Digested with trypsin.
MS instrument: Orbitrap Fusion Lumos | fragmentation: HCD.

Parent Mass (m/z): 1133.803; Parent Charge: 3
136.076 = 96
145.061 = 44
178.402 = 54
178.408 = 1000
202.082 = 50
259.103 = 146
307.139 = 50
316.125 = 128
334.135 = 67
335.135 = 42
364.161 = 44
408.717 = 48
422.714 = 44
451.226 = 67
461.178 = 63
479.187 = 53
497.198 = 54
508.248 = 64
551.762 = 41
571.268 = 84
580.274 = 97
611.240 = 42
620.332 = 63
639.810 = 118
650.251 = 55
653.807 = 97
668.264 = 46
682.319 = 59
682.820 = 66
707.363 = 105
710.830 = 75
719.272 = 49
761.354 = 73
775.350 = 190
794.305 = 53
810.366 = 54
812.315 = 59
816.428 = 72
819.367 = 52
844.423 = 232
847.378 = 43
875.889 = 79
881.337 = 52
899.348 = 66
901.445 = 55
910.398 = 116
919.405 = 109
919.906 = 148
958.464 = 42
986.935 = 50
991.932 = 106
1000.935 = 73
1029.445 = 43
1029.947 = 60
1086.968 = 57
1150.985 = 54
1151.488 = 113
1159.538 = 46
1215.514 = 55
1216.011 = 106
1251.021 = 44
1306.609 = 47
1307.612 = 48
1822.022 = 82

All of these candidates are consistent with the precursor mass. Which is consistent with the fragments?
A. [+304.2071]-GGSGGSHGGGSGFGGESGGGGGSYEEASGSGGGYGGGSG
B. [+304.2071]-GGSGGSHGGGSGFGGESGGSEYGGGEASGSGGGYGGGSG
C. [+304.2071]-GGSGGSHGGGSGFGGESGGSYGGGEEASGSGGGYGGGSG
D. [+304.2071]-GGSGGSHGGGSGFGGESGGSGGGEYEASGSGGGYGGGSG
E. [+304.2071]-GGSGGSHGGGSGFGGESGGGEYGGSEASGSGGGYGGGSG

C. Tally of matched b and y ions: 27 for A, 28 for B, 30 for C, 28 for D and 27 for E.

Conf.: high
Fragment matches: imm Y at 136.076, y2-H2O at 145.061, y3-H2O at 202.082, y4-H2O at 259.103, y5-H2O at 316.125, y5 at 334.135, YGGG internal at 335.135, b7^2 at 422.714, b8^2 at 451.226, y6-H2O at 479.187, y6 at 497.198, b10^2 at 508.248, b11^2 at 551.762, b12-H2O^2 at 571.268, b12^2 at 580.274, y8 at 611.240, b5 at 620.332, y9-H2O at 650.251, b13^2 at 653.807, y9 at 668.264, b14^2 at 682.319, b14^2 iso1 at 682.820, b6 at 707.363, b15^2 at 710.830, b16^2 at 775.350, y11-H2O at 794.305, y11 at 812.315, a7 at 816.428, b7 at 844.423, b18^2 at 847.378, b19^2 at 875.889, y12-H2O at 881.337, y12 at 899.348, b8 at 901.445, b20-H2O^2 at 910.398, b20^2 at 919.405, b20^2 iso1 at 919.906, b9 at 958.464, b21-H2O^2 at 991.932, b21^2 at 1000.935, b22^2 at 1029.445, b22^2 iso1 at 1029.947, b25^2 at 1150.985, b25^2 iso1 at 1151.488, b12 at 1159.538, b26^2 at 1215.514, b26^2 iso1 at 1216.011, b27^2 at 1251.021, b13 at 1306.609, b13 iso1 at 1307.612